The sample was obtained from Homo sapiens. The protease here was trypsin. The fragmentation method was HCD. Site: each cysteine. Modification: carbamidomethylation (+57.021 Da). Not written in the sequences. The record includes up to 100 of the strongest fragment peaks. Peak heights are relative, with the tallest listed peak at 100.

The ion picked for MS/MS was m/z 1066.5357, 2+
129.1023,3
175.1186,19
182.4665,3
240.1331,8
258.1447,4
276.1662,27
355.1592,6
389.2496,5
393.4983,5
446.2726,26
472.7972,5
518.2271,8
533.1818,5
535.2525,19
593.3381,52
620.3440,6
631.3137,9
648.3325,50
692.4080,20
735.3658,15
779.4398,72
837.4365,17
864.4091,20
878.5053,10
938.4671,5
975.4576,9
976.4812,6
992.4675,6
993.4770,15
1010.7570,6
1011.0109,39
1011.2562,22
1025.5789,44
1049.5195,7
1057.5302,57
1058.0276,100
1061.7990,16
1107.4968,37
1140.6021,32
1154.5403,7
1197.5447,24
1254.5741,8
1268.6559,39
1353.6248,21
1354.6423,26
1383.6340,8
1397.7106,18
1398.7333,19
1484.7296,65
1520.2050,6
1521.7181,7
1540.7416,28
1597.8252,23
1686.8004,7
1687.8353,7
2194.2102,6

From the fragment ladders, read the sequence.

For precursor m/z 1066.5357 and charge 2+: neutral mass 2131.057 Da.

y ladder, starting at 19.018 for water plus a proton, read from the C-terminus:
y1 175.1186: +156.1008 = R
y2 276.1662: +101.0476 = T
y3 389.2496: +113.0834 = L/I
y4 446.2726: +57.0230 = G
y5 593.3381: +147.0655 = F
y6 692.4080: +99.0699 = V
y7 779.4398: +87.0318 = S
y8 878.5053: +99.0655 = V
y9 1025.5789: +147.0736 = F
y10 1140.6021: +115.0232 = D
y11 1268.6559: +128.0538 = Q
y12 1397.7106: +129.0547 = E
y13 1484.7296: +87.0190 = S
y14 1597.8252: +113.0956 = L/I
Going from the last y ion to the whole peptide (MH+): 534.24 = a gap that this step does not resolve

b series | from N-terminus | start H+ (1.007):
b2 258.1447: +257.1374 = possibly E + K, or R + T (order not shown)
b4 535.2525: +277.1078 = possibly N + Y (order not shown)
b5 648.3325: +113.0800 = L/I
b6 735.3658: +87.0333 = S
b7 864.4091: +129.0433 = E
b8 992.4675: +128.0584 = Q
b9 1107.4968: +115.0293 = D
b10 1254.5741: +147.0773 = F
b11 1353.6248: +99.0507 = V
b 1686.8004: +333.1756 = a gap that this step does not resolve

Together the steps give <gap 257.1374><gap 277.1078>LSEQDFVSVFGLTR, with each open stretch written as its mass. I and L are not distinguished.

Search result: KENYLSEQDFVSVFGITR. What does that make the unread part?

257.1374 Da is KE, whose residues add up to 257.138.
277.1078 Da is NY, whose residues add up to 277.106.
Whole peptide: calculated 2131.059 Da, measured 2131.057.

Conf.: 99%
Ions assigned:
175.1186,y1
240.1331,b2-H2O
258.1447,b2
276.1662,y2
355.1592,b3-NH3
389.2496,y3
446.2726,y4
518.2271,b4-NH3
535.2525,b4
593.3381,y5
620.3440,a5
631.3137,b5-NH3
648.3325,b5
692.4080,y6
735.3658,b6
779.4398,y7
864.4091,b7
878.5053,y8
992.4675,b8
993.4770,y17-H2O^2+
1025.5789,y9
1057.5302,precursor-H2O^2+
1058.0276,precursor-NH3^2+
1107.4968,b9
1140.6021,y10
1254.5741,b10
1268.6559,y11
1353.6248,b11
1397.7106,y12
1484.7296,y13
1521.7181,b13-H2O
1597.8252,y14
1686.8004,b14